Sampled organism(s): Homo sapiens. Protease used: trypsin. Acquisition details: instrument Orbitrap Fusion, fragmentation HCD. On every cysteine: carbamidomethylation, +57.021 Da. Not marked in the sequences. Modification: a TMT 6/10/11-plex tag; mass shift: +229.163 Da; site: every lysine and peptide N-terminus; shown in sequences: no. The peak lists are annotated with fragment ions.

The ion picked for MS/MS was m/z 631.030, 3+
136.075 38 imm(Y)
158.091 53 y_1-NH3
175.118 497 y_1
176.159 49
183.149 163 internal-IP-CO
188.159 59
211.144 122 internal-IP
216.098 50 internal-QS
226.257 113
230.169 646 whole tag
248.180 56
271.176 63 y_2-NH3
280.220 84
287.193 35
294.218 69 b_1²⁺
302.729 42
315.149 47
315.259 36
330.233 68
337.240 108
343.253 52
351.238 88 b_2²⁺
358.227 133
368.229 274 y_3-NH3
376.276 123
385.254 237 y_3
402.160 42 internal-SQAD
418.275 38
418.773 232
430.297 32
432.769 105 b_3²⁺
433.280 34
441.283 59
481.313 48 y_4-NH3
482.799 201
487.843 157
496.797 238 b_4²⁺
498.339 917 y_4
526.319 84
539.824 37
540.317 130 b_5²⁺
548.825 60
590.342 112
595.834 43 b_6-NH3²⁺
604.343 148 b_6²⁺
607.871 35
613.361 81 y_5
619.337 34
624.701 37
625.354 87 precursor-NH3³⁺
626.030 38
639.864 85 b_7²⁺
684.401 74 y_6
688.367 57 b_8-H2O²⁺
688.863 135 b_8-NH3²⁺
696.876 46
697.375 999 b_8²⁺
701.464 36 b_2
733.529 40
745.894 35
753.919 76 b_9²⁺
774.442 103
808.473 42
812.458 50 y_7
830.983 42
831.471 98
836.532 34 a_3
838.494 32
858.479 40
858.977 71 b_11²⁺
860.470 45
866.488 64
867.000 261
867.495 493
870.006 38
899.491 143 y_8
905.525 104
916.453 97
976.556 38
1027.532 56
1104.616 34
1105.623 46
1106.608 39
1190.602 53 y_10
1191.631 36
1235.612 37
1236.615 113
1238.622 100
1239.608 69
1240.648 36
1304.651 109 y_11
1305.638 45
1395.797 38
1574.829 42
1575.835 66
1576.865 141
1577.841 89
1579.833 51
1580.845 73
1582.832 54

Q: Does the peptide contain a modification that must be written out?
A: No, none.

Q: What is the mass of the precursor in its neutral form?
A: The neutral mass is 1890.068 Da, from (m/z − 1.00728) × 3.

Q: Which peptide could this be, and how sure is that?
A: KNYQSQADIPIR
Confidence in the match: 99%
Also possible: n/a

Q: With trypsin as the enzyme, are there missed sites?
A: 1 skipped, after K1.

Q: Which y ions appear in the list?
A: y1, y3, y4, y5, y6, y7, y8, y10 and y11.